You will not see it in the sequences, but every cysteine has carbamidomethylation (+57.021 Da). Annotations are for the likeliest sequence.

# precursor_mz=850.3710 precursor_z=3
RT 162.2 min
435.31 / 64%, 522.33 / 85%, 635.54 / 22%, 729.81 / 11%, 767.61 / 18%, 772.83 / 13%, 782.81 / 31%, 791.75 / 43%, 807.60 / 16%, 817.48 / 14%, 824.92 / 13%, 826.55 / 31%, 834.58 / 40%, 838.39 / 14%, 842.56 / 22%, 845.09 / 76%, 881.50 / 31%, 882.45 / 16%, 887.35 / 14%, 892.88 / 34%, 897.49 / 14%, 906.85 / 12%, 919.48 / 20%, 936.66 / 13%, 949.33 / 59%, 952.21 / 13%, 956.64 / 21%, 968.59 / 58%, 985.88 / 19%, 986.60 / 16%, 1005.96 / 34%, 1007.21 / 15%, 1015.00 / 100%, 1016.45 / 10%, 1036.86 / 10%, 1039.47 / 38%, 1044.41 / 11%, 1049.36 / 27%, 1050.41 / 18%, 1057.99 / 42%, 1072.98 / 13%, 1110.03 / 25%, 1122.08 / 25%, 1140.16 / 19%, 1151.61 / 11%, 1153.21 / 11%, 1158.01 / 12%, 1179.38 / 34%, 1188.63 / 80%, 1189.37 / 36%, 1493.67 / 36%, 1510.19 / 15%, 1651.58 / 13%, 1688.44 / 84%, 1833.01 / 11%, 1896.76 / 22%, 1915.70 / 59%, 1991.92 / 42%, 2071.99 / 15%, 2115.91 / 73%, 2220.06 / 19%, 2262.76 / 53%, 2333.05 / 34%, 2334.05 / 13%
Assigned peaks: 435.31 -> y3 +FIR, 522.33 -> y4 +S, 635.54 -> y5 +L, 881.50 -> y7 +DM, 968.59 -> y8 +S, 1039.47 -> y9 +A, 985.88 -> y17²⁺, 2333.05 -> y20 +DFT, 791.75 -> b14²⁺, 834.58 -> b15²⁺ +S, 1057.99 -> b19²⁺, 1158.01 -> y20-H2O²⁺, 1896.76 -> b17-H2O, 882.45 -> y7 isotope, 2334.05 -> y20 isotope
Putative peptide: TDDFTPHPDSFSYASDMLSFIR
P(correct): 90%
PTMs: none
Precursor mass error: -11.9 ppm
Matched intensity: 28%
Bonds covered: 8 of 21
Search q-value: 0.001
From protein: Methylenetetrahydrofolate reductase (metF, A0A975GSR5)
Location: 114-135
Protein's organism: Desulfonema magnum
Residues whose order the peaks leave open: T1-D2, D3-T5, P6-Y13, D16-M17, F20-R22

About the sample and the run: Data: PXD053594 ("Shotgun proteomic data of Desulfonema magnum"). The specimen is from Desulfonema magnum str. Montpellier. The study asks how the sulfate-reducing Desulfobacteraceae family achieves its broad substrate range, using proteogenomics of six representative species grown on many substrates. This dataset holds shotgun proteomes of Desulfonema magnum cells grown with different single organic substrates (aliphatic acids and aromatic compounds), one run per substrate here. Sample details: material: cells; medium: succinate; extract: whole-cell lysate, in-solution tryptic digest (shotgun). Enzymatic digestion was performed using trypsin. Data were collected on Bruker Daltonics amaZon series. Fragments were measured at unit resolution, so match them within 0.5 m/z.